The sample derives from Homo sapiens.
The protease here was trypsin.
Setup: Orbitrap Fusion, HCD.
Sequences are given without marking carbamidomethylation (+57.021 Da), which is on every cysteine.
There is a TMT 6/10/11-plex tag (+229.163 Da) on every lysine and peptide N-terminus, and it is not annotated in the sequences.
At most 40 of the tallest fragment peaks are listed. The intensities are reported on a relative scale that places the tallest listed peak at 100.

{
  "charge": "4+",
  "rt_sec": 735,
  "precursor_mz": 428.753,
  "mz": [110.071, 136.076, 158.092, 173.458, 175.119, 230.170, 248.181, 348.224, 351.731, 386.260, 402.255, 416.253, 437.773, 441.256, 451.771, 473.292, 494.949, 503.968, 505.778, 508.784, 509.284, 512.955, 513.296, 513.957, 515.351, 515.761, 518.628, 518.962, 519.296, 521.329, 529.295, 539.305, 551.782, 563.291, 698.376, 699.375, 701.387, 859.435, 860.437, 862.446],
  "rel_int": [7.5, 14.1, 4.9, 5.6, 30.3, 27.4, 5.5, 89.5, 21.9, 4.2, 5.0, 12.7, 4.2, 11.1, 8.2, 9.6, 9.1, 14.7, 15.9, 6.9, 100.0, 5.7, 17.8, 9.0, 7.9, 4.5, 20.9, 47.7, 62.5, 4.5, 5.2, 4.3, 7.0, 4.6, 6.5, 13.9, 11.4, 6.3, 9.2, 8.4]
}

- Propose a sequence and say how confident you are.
  * KDEADYKR (very high)

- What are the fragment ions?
  136.076 = immonium Y | 158.092 = y1-NH3 | 175.119 = y1 | 230.170 = tag ion | 348.224 = y3^2+ | 351.731 = b2^2+ | 416.253 = b3^2+ | 441.256 = y5^2+ | 451.771 = b4^2+ | 505.778 = y6^2+ | 509.284 = b5^2+ | 513.296 = b7^3+ | 515.351 = y2-NH3 | 521.329 = internal YK | 563.291 = y7^2+

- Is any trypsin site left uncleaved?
  2 missed: after K1 and K7.